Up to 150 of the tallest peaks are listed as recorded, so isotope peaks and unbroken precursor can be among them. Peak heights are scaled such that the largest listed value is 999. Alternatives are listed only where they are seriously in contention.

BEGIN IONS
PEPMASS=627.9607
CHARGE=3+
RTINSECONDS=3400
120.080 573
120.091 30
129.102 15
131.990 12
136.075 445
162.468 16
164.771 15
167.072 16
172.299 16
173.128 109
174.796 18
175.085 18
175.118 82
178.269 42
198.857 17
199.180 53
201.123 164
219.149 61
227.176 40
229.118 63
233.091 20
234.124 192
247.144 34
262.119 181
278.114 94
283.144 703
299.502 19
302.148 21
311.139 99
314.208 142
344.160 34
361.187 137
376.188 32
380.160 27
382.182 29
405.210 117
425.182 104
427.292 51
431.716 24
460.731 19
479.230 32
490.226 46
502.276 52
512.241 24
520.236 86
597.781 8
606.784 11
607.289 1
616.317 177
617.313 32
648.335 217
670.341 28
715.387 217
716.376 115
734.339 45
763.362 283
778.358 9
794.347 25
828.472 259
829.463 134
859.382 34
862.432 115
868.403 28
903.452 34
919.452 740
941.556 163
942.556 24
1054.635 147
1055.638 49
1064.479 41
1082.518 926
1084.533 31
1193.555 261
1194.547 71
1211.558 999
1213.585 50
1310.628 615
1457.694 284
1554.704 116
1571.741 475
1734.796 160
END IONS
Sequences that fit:
1) FYNFVEYGVDKDTER [99%]
Molecular formula: C86H120N20O28 | Calculated monoisotopic mass: 1880.8581 Da | Explained intensity: 75% | Bond coverage: 13 of 14 | Protein: Serine hydroxymethyltransferase (glyA, P66803) | Residues: 135-149 | Taxon: Staphylococcus aureus
Fragment annotation: 120.080 -> immonium F | 136.075 -> immonium Y | 175.118 -> y1 | 219.149 -> internal-FV-CO | 229.118 -> internal-VE | 234.124 -> internal-NF-CO | 247.144 -> internal-FV | 262.119 -> internal-NF | 278.114 -> internal-YN | 283.144 -> a2 | 311.139 -> b2 | 361.187 -> internal-NFV | 376.188 -> internal-FVE | 382.182 -> y6^2+ | 405.210 -> y3 | 425.182 -> b3 | 431.716 -> y7^2+ | 520.236 -> y4 | 648.335 -> y5 | 763.362 -> y6 | 859.382 -> y14-NH3^2+ | 862.432 -> y7 | 919.452 -> y8 | 1082.518 -> y9 | 1193.555 -> y10-H2O | 1211.558 -> y10 | 1310.628 -> y11 | 1457.694 -> y12 | 1554.704 -> y13-NH3 | 1571.741 -> y13 | 1734.796 -> y14
Probable co-eluting peptide: TVLILVNAQQR (2+, m/z 627.88): 201.123 -> b2 | 314.208 -> b3 | 427.292 -> b4 | 502.276 -> y4 | 616.317 -> y5 | 715.387 -> y6 | 828.472 -> y7 | 941.556 -> y8 | 1054.635 -> y9

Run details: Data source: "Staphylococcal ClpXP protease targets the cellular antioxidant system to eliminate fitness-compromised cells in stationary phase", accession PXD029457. The sample comes from Staphylococcus aureus. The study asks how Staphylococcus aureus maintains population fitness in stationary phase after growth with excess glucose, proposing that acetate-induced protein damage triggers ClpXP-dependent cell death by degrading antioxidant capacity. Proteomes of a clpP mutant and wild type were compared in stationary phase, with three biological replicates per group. Proteins were subjected to digestion with trypsin. Instrument for these spectra: Orbitrap Fusion Lumos.